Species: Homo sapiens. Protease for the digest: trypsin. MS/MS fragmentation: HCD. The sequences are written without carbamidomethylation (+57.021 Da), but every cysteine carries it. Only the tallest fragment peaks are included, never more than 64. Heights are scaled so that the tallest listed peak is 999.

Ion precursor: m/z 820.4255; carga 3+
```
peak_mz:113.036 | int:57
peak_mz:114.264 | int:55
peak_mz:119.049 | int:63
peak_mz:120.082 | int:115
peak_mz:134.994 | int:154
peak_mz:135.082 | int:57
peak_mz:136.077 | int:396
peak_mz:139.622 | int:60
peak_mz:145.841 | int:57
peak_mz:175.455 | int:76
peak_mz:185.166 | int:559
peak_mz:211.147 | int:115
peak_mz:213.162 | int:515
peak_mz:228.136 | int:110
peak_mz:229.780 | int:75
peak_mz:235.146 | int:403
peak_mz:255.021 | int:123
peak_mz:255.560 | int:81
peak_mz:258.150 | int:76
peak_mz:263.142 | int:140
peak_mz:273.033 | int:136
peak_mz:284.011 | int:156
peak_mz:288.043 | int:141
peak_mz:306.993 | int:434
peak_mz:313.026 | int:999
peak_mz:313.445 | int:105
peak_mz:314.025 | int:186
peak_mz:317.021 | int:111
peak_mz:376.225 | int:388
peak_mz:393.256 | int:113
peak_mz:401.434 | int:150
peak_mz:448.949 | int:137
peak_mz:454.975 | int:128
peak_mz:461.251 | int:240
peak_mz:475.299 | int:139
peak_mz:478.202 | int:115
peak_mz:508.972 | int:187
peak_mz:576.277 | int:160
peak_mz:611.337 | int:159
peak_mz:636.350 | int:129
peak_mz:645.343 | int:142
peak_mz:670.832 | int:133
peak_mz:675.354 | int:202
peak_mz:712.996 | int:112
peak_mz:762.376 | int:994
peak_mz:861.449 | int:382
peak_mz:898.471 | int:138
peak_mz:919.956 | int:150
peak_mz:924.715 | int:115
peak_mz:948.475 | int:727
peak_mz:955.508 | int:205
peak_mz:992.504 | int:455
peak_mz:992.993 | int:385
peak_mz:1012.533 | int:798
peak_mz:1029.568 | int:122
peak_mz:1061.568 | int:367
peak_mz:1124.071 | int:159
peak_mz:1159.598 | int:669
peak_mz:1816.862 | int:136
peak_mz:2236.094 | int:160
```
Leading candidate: LNVTSTWN[+0.9840]LASPLLSVSVDGTQR
Estimated confidence: possible, 50%
Alternative assignments: LNVTSTWNLASPLLSVSVDGTQR selected as M+1 (unlikely, 25%); LN[+0.9840]VTSTWNLASPLLSVSVDGTQR (unlikely, 10%)
From protein: Propionyl-CoA carboxylase alpha chain, mitochondrial (PCCA, P05165); Location: 590-612
Peak identities (best match):
  762.376 y7
  1012.533 b9-H2O
  948.475 y9
  861.449 y8
  1061.568 y10
  461.251 y4
  675.354 y6
  576.277 y5
  636.350 y12(2+)
  228.136 b2